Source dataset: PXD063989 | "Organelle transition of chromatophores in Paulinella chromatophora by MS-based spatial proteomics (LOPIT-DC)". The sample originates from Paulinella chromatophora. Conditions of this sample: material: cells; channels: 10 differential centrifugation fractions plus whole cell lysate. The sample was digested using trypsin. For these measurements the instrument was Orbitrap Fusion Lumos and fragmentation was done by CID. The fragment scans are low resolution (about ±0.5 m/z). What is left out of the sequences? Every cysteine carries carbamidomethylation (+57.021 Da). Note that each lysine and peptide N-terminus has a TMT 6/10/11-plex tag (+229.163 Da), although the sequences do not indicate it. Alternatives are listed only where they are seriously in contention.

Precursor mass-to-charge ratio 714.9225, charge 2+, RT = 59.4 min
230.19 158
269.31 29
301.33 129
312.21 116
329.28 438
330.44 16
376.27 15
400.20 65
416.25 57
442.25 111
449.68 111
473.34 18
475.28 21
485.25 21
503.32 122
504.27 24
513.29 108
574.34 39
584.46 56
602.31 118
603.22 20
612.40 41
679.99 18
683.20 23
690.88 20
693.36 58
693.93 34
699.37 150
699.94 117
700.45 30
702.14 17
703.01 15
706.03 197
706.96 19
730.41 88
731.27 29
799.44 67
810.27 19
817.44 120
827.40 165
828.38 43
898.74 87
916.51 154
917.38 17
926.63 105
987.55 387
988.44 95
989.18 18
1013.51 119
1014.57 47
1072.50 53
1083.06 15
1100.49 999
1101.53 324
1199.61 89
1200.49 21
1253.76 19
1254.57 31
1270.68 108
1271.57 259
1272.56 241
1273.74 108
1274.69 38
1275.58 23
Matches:
#1 VSSVQSVAIPGR (prob. 99%)
Molecular formula: C59[13C]4H110N17[15N]O19
Calculated mass: 1427.8299 Da
Mass error: +0.4 ppm
Cleavages seen: 9 of 11
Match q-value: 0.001
Order taken from the database: I9-G11
Fragment annotation: 1100.49 -> y11; 329.28 -> b1 or y3; 987.55 -> b8; 1101.53 -> y11 iso1; 706.03 -> prec-H2O++; 827.40 -> y8; 916.51 -> b7; 699.37 -> y7; 301.33 -> a1; 503.32 -> b3; 817.44 -> b6; 1013.51 -> y10; 602.31 -> b4; 312.21 -> y3-NH3; 442.25 -> y4; 513.29 -> y5; 926.63 -> y9; 988.44 -> b8 iso1; 730.41 -> b5; 799.44 -> b6-H2O; 416.25 -> b2; 584.46 -> b4-H2O; 1014.57 -> y10 iso1; 828.38 -> y8 iso1; 612.40 -> y6; 574.34 -> a4; 1254.57 -> b11; 731.27 -> b5 iso1; 504.27 -> b3 iso1; 485.25 -> b3-H2O; 475.28 -> a3; 603.22 -> b4 iso1; 917.38 -> b7 iso1